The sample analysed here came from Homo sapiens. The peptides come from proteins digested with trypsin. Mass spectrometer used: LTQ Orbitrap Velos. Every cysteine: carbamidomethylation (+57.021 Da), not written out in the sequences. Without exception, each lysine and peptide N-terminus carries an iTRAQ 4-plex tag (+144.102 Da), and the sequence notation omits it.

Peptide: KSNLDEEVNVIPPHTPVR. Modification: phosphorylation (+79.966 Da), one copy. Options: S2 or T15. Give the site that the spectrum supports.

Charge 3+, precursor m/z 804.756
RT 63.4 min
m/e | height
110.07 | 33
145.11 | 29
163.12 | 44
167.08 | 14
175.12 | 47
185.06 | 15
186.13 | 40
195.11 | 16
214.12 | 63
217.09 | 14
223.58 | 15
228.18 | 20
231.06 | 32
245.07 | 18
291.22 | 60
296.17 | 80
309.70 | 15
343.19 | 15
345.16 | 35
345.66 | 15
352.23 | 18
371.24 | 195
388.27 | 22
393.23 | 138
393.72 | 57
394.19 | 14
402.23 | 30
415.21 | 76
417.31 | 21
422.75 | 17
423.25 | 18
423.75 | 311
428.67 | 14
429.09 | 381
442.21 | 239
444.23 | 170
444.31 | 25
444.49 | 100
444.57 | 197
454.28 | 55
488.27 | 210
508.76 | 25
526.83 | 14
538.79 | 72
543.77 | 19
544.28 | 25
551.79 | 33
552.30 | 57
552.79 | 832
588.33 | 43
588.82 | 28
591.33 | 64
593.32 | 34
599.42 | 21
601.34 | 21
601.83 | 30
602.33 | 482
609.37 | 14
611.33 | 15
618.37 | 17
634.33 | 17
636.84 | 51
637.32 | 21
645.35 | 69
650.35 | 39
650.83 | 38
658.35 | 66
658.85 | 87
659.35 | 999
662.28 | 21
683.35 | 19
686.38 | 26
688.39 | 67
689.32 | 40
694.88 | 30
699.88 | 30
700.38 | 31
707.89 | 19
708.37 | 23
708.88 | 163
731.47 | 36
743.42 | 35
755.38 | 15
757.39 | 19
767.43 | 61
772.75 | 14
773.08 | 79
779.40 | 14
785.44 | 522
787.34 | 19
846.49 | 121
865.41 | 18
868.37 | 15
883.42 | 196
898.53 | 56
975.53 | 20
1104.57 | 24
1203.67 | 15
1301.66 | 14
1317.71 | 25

T15 fits b7(2+) at 552.79, b8(2+) at 602.33 and b9(2+) at 659.35; the alternative, S2, fails to. T15 bears the modification, and the peptide is KSNLDEEVNVIPPHT(ph)PVR.

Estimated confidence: 99%
What each peak is:
  110.07 immonium H
  145.11 whole tag
  175.12 y1
  186.13 y3(2+)
  195.11 int PP
  214.12 int VN
  245.07 int DE
  296.17 y5-98(2+)
  309.70 b3(2+)
  345.16 y5(2+)
  371.24 y3
  393.23 y7-98(2+)
  417.31 b1
  423.75 b5(2+)
  442.21 y7(2+)
  454.28 y4-98
  488.27 b6(2+)
  544.28 b7-17(2+)
  552.79 b7(2+)
  591.33 y5-98
  593.32 b8-18(2+)
  602.33 b8(2+)
  650.35 b9-18(2+)
  650.83 b9-17(2+)
  659.35 b9(2+)
  688.39 y6-98
  689.32 y5
  699.88 b10-18(2+)
  700.38 b10-17(2+)
  708.88 b10(2+)
  731.47 b4
  785.44 y7-98
  846.49 b5
  865.41 y7-18
  883.42 y7
  898.53 y8-98
  975.53 b6
  1104.57 b7